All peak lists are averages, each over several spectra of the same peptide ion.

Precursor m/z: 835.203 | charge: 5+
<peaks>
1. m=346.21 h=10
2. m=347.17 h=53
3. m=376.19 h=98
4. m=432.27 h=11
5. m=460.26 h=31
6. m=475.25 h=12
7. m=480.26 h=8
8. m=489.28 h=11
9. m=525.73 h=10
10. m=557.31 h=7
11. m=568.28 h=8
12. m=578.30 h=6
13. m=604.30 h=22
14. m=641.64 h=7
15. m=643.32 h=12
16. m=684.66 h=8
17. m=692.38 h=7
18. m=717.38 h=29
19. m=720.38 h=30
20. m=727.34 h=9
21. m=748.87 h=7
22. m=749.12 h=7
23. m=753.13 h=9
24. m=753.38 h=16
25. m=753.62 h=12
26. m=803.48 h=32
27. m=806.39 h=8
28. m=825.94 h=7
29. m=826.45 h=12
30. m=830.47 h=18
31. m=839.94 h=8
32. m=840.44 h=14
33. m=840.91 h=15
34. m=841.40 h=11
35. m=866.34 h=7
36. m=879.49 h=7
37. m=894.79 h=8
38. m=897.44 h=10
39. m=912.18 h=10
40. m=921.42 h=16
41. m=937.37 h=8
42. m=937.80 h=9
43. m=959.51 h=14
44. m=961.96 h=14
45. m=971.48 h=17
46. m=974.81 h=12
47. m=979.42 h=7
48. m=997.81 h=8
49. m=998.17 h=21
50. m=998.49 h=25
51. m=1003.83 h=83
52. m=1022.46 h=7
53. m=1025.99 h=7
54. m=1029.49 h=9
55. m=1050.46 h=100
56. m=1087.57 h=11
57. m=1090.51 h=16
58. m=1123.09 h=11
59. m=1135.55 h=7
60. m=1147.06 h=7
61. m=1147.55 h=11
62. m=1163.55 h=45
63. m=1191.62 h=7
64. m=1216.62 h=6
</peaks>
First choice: LASAHYYDELPTEGNEHGQAFRDIQLEQELLEEAQK
Confidence: confident, 99%
Mods: none; Monoisotopic mass: 4170.9770 Da; Residues whose order the peaks leave open: L1-H5, G14-E16, G18-L26, A34-K36
Peak annotations:
m/z 346.21: y3 +AQK
m/z 475.25: y4 +E
m/z 604.30: y5 +E
m/z 717.38: y6 +L
m/z 830.47: y7 +L
m/z 959.51: y8 +E
m/z 1087.57: y9 +Q
m/z 1216.62: y10 +E
m/z 1123.09: y19²⁺
m/z 1191.62: y20²⁺ +H
m/z 894.79: y23³⁺ +GNE
m/z 937.80: y24³⁺ +E
m/z 971.48: y25³⁺ +T
m/z 1003.83: y26³⁺ +P
m/z 480.26: b5
m/z 643.32: b6 +Y
m/z 806.39: b7 +Y
m/z 921.42: b8 +D
m/z 1050.46: b9 +E
m/z 525.73: b9²⁺
m/z 1163.55: b10 +L
m/z 720.38: y12-H2O²⁺
m/z 1022.46: a9
m/z 1135.55: a10
m/z 347.17: int QAF

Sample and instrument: Derived from Escherichia coli. Fragmented by HCD.